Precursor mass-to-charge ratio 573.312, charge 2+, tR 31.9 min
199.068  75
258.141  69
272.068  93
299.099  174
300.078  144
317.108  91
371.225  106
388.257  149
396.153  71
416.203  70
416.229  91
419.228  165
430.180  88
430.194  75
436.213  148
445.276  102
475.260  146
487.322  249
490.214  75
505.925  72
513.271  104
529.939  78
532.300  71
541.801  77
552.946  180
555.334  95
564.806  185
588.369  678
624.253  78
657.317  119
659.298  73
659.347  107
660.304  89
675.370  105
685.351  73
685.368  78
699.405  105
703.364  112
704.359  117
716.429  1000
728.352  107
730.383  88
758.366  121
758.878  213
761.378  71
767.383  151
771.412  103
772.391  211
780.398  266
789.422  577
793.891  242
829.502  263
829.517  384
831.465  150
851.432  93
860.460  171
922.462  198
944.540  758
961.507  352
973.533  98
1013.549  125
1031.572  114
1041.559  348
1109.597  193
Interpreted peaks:
388.257 → y3
487.322 → y4
588.369 → y5
716.429 → y6
829.517 → y7
944.540 → y8
1031.572 → y9
317.108 → b3
430.194 → b4
659.298 → b6
758.366 → b7
371.225 → y3-NH3
699.405 → y6-NH3
1013.549 → y9-H2O
299.099 → b3-H2O
300.078 → b3-NH3
Ranking: {"NSDLQTVQIK": "very high"}
Modified residues: none
Monoisotopic mass: 1144.6088 Da
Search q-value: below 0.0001
Protein: TonB-dependent receptor (BKM63_02620, A0A1J7BWV9)
Probable second peptide in the scan: ALTANSISVNR/2 at m/z 573.31, with y4 475.260, y7 789.422, y8 860.460, y9 961.507

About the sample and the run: The material is from Flavobacterium johnsoniae. Sample details: medium: CYE medium. Protein cleavage by trypsin. Analysis was carried out on timsTOF Pro.